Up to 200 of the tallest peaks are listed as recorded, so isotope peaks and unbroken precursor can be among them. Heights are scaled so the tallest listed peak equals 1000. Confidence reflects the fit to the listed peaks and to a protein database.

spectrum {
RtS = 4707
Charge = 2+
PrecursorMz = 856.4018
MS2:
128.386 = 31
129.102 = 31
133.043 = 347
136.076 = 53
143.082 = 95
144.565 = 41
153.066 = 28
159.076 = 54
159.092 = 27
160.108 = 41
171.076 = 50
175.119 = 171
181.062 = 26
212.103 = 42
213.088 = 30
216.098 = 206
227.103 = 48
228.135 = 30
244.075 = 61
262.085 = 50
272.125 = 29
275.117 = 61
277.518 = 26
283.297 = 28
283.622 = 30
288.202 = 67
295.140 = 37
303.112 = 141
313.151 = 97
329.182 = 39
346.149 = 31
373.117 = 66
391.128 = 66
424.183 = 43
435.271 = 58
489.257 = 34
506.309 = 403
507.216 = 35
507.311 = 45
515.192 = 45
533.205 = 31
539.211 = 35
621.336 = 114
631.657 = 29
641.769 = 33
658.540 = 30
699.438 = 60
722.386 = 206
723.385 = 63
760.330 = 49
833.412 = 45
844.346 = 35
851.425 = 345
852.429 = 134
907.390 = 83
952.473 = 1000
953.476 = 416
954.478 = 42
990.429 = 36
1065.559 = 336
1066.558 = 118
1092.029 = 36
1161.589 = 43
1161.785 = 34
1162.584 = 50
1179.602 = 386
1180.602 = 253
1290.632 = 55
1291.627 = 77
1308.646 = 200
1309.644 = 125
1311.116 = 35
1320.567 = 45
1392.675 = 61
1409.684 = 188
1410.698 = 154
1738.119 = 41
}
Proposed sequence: AAC[Carbamidomethyl]TENLTETDAFIR (prob. 0.99)
Mass error: +0.4 ppm | Bonds covered: 13 of 14 | Protein match: Caspase-6 (LOC127355418, A0A8C4EN58) | Precursor neutral mass: 1710.789 Da
Peak assignments:
133.04  imm(C(cam))
143.08  b(2)
175.12  y(1)
228.14  NL internal
244.08  C[Carbamidomethyl]T-H2O internal
262.09  C[Carbamidomethyl]T internal
275.12  a(3)
288.20  y(2)
303.11  b(3)
329.18  NLT internal
373.12  C[Carbamidomethyl]TE-H2O internal
391.13  C[Carbamidomethyl]TE internal
435.27  y(3)
506.31  y(4)
507.31  y(4) 13C
515.19  b(5)-H2O
533.21  b(5)
621.34  y(5)
722.39  y(6)
723.39  y(6) 13C
760.33  b(7)
833.41  y(7)-H2O
844.35  b(8)-NH3
851.43  y(7)
852.43  y(7) 13C
952.47  y(8)
953.48  y(8) 13C
954.48  y(8) 13C2
990.43  b(9)
1065.56  y(9)
1066.56  y(9) 13C
1161.59  y(10)-H2O
1162.58  y(10)-NH3
1179.60  y(10)
1180.60  y(10) 13C
1290.63  y(11)-H2O
1291.63  y(11)-NH3
1308.65  y(11)
1309.64  y(11) 13C
1392.68  y(12)-NH3
1409.68  y(12)
1410.70  y(12) 13C

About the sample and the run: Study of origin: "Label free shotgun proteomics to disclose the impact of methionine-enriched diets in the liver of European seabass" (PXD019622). Sample species: Dicentrarchus labrax. Conditions of this sample: material: liver; time: 85 days of feeding. Protease: trypsin. Instrument | Q Exactive.